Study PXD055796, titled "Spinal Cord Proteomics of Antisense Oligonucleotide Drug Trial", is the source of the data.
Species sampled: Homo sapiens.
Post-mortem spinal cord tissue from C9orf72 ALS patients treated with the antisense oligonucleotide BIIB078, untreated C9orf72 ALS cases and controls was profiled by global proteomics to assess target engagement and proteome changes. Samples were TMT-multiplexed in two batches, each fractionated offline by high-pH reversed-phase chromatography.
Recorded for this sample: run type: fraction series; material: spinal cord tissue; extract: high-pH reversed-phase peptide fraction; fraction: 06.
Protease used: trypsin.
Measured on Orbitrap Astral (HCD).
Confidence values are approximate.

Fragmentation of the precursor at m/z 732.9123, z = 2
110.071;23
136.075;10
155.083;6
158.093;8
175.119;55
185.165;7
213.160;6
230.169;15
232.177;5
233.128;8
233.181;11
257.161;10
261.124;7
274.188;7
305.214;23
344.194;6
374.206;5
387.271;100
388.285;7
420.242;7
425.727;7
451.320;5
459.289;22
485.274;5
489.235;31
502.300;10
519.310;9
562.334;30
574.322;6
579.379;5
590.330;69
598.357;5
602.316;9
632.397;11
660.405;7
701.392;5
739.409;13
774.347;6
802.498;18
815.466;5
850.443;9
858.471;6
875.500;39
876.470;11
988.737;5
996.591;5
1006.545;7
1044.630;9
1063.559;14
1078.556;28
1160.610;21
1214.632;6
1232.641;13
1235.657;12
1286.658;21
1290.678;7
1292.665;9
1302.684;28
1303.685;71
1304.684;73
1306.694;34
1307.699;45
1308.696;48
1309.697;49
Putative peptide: [TMTpro]-PGMPYLDIVR
ID confidence: firm
Mods: a TMTpro tag on the N-terminus | Bonds covered: 8 of 9 | Protein: Delta-aminolevulinic acid dehydratase (ALAD, P13716) | Organism: Homo sapiens
Peaks accounted for:
175.119 y_1
274.188 y_2
387.271 y_3
502.300 y_4
875.500 y_7
1006.545 y_8
1063.559 y_9
459.289 b_2
590.330 b_3
850.443 b_5
1078.556 b_7
158.093 y_1-NH3
257.161 y_2-NH3
485.274 y_4-NH3
598.357 y_5-NH3
858.471 y_7-NH3
562.334 a_3
374.206 internal-PYL
489.235 internal-PYLD
602.316 internal-PYLDI
701.392 internal-PYLDIV
136.075 imm(Y)
305.214 intact tag